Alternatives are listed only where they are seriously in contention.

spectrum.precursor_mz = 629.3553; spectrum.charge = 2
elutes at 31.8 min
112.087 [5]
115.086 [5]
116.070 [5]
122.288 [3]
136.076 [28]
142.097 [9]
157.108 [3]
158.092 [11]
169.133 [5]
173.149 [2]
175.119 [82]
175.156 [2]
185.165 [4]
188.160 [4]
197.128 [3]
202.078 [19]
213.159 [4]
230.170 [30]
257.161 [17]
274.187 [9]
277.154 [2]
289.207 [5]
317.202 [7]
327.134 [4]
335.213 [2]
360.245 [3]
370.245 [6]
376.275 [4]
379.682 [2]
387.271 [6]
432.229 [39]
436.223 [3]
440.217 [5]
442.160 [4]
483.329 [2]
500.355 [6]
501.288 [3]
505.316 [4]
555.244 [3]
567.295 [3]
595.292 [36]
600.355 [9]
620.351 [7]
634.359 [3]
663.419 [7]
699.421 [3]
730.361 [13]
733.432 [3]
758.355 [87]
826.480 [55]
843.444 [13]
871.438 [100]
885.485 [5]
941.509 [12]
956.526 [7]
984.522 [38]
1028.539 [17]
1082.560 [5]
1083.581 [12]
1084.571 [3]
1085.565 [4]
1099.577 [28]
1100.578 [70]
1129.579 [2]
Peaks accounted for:
m/z 175.119: y1 +R
m/z 274.187: y2 +V
m/z 387.271: y3 +I
m/z 500.355: y4 +L
m/z 663.419: y5 +Y
m/z 826.480: y6 +Y
m/z 941.509: y7 +D
m/z 317.202: b1 +[+229.1629]-S
m/z 432.229: b2 +D
m/z 595.292: b3 +Y
m/z 758.355: b4 +Y
m/z 871.438: b5 +L
m/z 984.522: b6 +I
m/z 1083.581: b7 +V
m/z 157.108: y1-H2O
m/z 158.092: y1-NH3
m/z 257.161: y2-NH3
m/z 370.245: y3-NH3
m/z 483.329: y4-NH3
m/z 289.207: a1
m/z 567.295: a3
m/z 730.361: a4
m/z 843.444: a5
m/z 956.526: a6
m/z 620.351: p-H2O++
m/z 185.165: internal IV-CO
m/z 213.159: internal IV
m/z 277.154: internal YL
m/z 327.134: internal YY
m/z 440.217: internal YYL
m/z 442.160: internal DYY
m/z 555.244: internal DYYL
m/z 112.087: immonium R-NH3
m/z 136.076: immonium Y
m/z 230.170: whole tag
Interpretation: [+229.1629]-SDYYLIVR
Confidence: 0.99
Mods: a TMT 6/10/11-plex tag on the N-terminus
Formula: C56[13C]4H93N12[15N]O16
Monoisotopic mass: 1256.6968 Da
Bond coverage: 7 of 7
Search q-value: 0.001
Measured neutral mass: 1256.696 Da
Residues whose order the peaks leave open: none

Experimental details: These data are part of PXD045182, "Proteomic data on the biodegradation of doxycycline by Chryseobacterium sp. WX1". The sample analysed here came from Chryseobacterium sp. P567. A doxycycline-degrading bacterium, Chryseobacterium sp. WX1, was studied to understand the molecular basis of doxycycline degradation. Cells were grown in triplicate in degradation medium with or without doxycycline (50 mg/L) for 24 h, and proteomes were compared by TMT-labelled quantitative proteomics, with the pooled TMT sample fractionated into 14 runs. Conditions of this sample: strain: WX1; material: cells; time: 24 h; medium: doxycycline degradation medium. The proteins underwent trypsin digestion. MS/MS on Orbitrap Exploris 480, fragmentation by HCD.